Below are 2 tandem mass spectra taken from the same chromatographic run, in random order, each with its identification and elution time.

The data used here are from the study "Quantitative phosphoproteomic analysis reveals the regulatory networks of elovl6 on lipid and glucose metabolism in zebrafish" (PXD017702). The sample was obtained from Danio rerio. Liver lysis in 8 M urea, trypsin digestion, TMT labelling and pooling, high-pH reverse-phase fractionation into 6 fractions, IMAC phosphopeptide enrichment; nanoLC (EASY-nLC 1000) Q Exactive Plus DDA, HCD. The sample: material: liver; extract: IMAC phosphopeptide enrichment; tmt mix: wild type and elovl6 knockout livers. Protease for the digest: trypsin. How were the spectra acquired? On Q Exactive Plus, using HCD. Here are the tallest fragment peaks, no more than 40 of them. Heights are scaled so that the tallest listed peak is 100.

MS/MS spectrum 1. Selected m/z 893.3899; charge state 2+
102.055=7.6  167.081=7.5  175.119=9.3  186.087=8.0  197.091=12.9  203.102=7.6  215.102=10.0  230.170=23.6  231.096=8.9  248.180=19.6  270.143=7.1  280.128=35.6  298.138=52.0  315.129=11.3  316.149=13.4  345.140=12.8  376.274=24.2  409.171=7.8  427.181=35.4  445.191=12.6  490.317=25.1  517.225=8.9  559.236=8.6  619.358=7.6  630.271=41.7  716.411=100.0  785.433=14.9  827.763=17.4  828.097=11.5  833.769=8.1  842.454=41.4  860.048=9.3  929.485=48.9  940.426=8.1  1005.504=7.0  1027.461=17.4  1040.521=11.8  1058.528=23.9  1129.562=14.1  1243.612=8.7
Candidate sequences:
#1 (ac)-ATTENAESGS(ph)PENK(tmt) (very strong, 99%)
Explained peaks: 102.06 (imm E); 186.09 (int(NA)); 197.09 (b(2)-H2O); 203.10 (int(TT)); 215.10 (b(2)); 230.17 (tag ion); 231.10 (int(TE)); 298.14 (b(3)-H2O); 315.13 (int(ENA)); 316.15 (b(3)); 345.14 (int(TEN)); 376.27 (y(1)); 427.18 (b(4)-H2O); 445.19 (b(4)); 490.32 (y(2)); 559.24 (b(5)); 619.36 (y(3)); 630.27 (b(6)); 716.41 (y(4)); 785.43 (y(5)-H3PO4); 842.45 (y(6)-H3PO4); 929.49 (y(7)-H3PO4); 940.43 (y(6)); 1027.46 (y(7)); 1058.53 (y(8)-H3PO4); 1129.56 (y(9)-H3PO4); 1243.61 (y(10)-H3PO4)
Retention time: 18.1 min

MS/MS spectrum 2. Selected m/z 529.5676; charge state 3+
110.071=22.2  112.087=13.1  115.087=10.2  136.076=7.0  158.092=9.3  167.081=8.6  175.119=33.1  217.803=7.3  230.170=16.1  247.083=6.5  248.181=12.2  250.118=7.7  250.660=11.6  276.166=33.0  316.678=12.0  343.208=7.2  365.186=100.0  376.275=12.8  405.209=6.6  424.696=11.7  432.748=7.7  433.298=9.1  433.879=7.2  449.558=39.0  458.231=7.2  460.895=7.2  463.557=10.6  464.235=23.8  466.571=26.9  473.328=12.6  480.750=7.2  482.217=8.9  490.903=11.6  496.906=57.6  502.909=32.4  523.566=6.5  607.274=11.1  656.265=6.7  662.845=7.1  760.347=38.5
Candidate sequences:
#1 (tmt)-NRC(cam)S(ph)PEEETR (very strong, 99%)
Explained peaks: 112.09 (imm R-NH3); 158.09 (y(1)-NH3); 175.12 (y(1)); 230.17 (tag ion); 250.66 (b(2)++); 276.17 (y(2)); 365.19 (b(4)-H3PO4++); 405.21 (y(3)); 496.91 (prec-H3PO4+++); 523.57 (prec-H2O+++); 607.27 (b(8)-H3PO4++); 656.27 (b(8)++); 760.35 (y(6))
Retention time: 9.3 min